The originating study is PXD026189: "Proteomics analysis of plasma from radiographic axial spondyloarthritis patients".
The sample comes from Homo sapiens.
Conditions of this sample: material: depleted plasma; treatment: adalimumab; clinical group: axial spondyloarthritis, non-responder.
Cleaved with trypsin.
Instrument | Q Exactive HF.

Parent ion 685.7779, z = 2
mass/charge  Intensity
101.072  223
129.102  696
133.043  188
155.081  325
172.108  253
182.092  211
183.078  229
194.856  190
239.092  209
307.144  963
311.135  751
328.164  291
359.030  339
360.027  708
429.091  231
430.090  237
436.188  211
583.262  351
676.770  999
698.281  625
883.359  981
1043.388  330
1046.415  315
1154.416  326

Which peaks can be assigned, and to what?
y2 = 307.144 | y3 = 436.188 | y4 = 583.262 | y5 = 698.281 | y7 = 883.359 | y8 = 1043.388 | b3 = 328.164 | y1-H2O = 129.102 | y9-NH3 = 1154.416 | b2-H2O = 182.092 | b2-NH3 = 183.078 | b3-NH3 = 311.135 | b9-H2O = 1046.415 | a1 = 101.072 | a2 = 172.108 | p-H2O++ = 676.770 | imm C(cam) = 133.043

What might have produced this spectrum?
QAQC[+57.0215]GQDFQ[+0.9840]C[+57.0215]K
Assignment confidence: 0.99

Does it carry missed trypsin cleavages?
No, none.

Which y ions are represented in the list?
y2, y3, y4, y5, y7 and y8.